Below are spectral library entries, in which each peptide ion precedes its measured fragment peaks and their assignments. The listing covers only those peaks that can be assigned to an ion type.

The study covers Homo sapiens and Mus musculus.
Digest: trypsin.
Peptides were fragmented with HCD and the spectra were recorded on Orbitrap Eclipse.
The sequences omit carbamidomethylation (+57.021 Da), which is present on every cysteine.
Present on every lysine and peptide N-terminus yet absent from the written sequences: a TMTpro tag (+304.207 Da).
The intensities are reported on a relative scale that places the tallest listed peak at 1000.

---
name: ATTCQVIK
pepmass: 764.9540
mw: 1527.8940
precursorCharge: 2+
ions:
  262.086: 44  # int TC
  289.096: 125  # int CQ
  305.214: 414  # intact tag
  348.257: 275  # a1
  376.252: 757  # b1
  388.165: 90  # int CQV
  390.144: 75  # int TCQ
  449.305: 52  # a2
  451.320: 974  # y1
  459.289: 39  # b2-H2O
  477.299: 341  # b2
  489.213: 46  # int TCQV
  491.192: 81  # int TTCQ
  550.353: 70  # a3
  560.337: 73  # b3-H2O
  564.404: 598  # y2
  578.347: 273  # b3
  663.473: 292  # y3
  710.382: 170  # a4
  720.368: 58  # b4-H2O
  738.378: 326  # b4
  774.505: 48  # y4-NH3
  791.530: 108  # y4
  838.440: 264  # a5
  848.425: 42  # b5-H2O
  866.436: 1000  # b5
  937.509: 256  # a6
  951.561: 143  # y5
  965.504: 808  # b6
  1050.596: 43  # a7
  1052.608: 101  # y6
  1078.589: 361  # b7
  1153.656: 123  # y7
Assignment confidence: confident

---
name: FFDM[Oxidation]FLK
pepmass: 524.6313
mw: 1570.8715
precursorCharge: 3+
ions:
  120.080: 655  # imm F
  263.069: 122  # int DM[Oxidation]
  263.102: 44  # int FD
  305.214: 178  # intact tag
  410.137: 50  # int FDM[Oxidation]
  424.288: 126  # a1
  451.320: 934  # y1
  452.282: 506  # b1
  564.404: 305  # y2
  571.356: 71  # a2
  599.351: 225  # b2
  711.472: 103  # y3
  714.378: 1000  # b3
  797.415: 95  # b4-CH4SO
  861.412: 242  # b4
  980.487: 25  # a5
  1008.479: 19  # b5
Assignment confidence: confident

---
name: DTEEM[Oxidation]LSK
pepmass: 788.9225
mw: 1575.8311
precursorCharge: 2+
ions:
  305.215: 516  # intact tag
  392.247: 209  # a1
  420.242: 1000  # b1
  451.320: 926  # y1
  493.293: 108  # a2
  521.289: 209  # b2
  538.352: 732  # y2
  622.336: 188  # a3
  650.332: 795  # b3
  651.435: 299  # y3
  734.474: 220  # y4-CH4SO
  751.379: 462  # a4
  756.922: 870  # parent-CH4SO^2+
  779.374: 997  # b4
  862.411: 720  # b5-CH4SO
  863.513: 152  # y5-CH4SO
  926.411: 129  # b5
  975.495: 343  # b6-CH4SO
  992.559: 109  # y6-CH4SO
  1093.607: 276  # y7-CH4SO
Assignment confidence: confident

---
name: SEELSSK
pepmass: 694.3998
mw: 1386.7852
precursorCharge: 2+
ions:
  305.214: 633  # intact tag
  364.252: 141  # a1
  392.247: 434  # b1
  451.320: 446  # y1
  493.293: 114  # a2
  521.289: 560  # b2
  538.352: 374  # y2
  622.337: 265  # a3
  625.384: 576  # y3
  650.331: 1000  # b3
  735.420: 221  # a4
  738.468: 371  # y4
  763.415: 605  # b4
  832.435: 186  # b5-H2O
  850.446: 358  # b5
  867.509: 171  # y5
  937.480: 147  # b6
Assignment confidence: confident

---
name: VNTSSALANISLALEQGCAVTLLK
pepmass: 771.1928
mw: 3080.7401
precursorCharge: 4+
ions:
  173.128: 57  # int IS-CO
  185.128: 84  # int AL
  186.087: 88  # int AN
  187.144: 78  # int TL-CO
  201.123: 97  # int IS
  215.139: 61  # int TL
  254.149: 65  # int SAL-H2O
  272.160: 108  # int SAL
  299.171: 56  # int LAN
  305.214: 139  # intact tag
  404.283: 165  # b1
  451.320: 1000  # y1
  518.326: 155  # b2
  564.404: 766  # y2
  619.374: 123  # b3
  677.488: 218  # y3
  706.405: 95  # b4
  775.426: 257  # b5-H2O
  778.536: 370  # y4
  793.437: 161  # b5
  836.479: 61  # a6
  846.464: 116  # b6-H2O
  864.474: 747  # b6
  877.604: 74  # y5
  977.559: 189  # b7
  1048.594: 181  # b8
  1162.637: 120  # b9
  1165.690: 54  # y8
Assignment confidence: confident